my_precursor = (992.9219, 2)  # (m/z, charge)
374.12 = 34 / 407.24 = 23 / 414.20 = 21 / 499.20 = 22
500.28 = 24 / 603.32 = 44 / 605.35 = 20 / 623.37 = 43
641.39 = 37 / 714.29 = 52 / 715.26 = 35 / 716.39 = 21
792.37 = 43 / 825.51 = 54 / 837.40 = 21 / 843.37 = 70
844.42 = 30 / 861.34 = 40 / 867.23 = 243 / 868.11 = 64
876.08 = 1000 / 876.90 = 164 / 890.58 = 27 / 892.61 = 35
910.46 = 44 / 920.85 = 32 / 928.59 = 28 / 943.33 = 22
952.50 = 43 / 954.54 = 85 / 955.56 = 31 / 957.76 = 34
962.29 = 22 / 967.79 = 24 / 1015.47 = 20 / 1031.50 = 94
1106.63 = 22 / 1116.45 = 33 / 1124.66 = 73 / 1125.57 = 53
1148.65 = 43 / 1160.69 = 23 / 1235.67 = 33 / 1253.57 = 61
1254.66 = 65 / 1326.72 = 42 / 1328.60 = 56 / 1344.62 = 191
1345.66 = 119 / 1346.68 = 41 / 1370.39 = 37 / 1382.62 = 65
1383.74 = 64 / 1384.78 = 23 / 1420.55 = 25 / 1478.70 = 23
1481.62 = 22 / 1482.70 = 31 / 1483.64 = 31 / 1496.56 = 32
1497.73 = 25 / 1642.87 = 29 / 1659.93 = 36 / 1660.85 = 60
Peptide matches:
1) FSPATHPSEGLEENYC[Trioxidation]R [probable, 85%]
Modifications: trioxidation on C16 | Error: +1.2 ppm | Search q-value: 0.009 | Protein's organism: Homo sapiens | Observed mass: 1983.829 Da | Order not fixed by the main ion series: F1-S2, P3-T5, P7-S8, G10-L11, N14-Y15, C16-R17
Assignments: 603.32 (y4) | 623.37 (b6-H2O) | 641.39 (b6) | 714.29 (y5-H2O) | 825.51 (b8) | 843.37 (y6-H2O) | 861.34 (y6) | 867.23 (y15-H2O++) | 876.08 (y15++) | 954.54 (b9) | 955.56 (b9 isotope) | 1031.50 (y8) | 1106.63 (b11-H2O) | 1124.66 (b11) | 1125.57 (b11 isotope) | 1160.69 (y9) | 1235.67 (b12-H2O) | 1253.57 (b12) | 1344.62 (y11) | 1345.66 (y11 isotope) | 1382.62 (b13) | 1383.74 (b13 isotope) | 1478.70 (b14-H2O) | 1481.62 (y12) | 1642.87 (b15-NH3) | 1659.93 (b15)

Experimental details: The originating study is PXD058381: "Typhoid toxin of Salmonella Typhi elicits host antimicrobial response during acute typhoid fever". Sample from Homo sapiens. Sample conditions: material: blood plasma, immunodepleted of 14 abundant proteins. Digest: trypsin. Setup: LTQ Orbitrap Elite, CID. The fragment scans are low resolution (about ±0.5 m/z).